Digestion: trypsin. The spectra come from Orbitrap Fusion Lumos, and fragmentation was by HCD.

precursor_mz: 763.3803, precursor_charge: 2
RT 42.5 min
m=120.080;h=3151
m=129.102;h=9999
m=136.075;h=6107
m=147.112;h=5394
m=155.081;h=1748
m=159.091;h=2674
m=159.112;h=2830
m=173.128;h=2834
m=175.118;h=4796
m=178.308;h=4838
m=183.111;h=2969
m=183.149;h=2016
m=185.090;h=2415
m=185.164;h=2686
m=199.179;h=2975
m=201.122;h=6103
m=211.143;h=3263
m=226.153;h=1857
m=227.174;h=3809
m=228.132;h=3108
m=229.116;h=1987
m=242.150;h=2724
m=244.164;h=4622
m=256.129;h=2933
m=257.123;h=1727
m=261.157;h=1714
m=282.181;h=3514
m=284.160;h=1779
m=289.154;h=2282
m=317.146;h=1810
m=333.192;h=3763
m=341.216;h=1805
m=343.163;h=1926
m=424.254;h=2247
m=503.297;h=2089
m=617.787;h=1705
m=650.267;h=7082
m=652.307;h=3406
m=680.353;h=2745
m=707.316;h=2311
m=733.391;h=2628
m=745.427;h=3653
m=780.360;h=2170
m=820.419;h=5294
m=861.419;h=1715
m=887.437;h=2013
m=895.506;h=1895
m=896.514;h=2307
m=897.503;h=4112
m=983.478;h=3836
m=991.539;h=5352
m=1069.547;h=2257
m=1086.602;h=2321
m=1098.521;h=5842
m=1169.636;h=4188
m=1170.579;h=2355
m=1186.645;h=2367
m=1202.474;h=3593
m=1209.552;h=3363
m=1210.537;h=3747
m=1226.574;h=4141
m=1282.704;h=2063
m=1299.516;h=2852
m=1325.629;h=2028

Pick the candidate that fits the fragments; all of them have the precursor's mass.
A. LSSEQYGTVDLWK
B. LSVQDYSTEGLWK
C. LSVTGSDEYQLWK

B: LSVQDYSTEGLWK. Matched b and y ions: 4 for A, 10 for B and 5 for C.

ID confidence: confident
Fragment ions: 129.102 [y1-H2O]; 136.075 [immonium Y]; 147.112 [y1]; 159.091 [immonium W]; 173.128 [a2]; 183.111 [b2-H2O]; 201.122 [b2]; 282.181 [b3-H2O]; 333.192 [y2]; 343.163 [int(VQD)]; 503.297 [y4]; 733.391 [y6]; 820.419 [y7]; 983.478 [y8]; 1098.521 [y9]; 1209.552 [y10-NH3]; 1226.574 [y10]; 1325.629 [y11]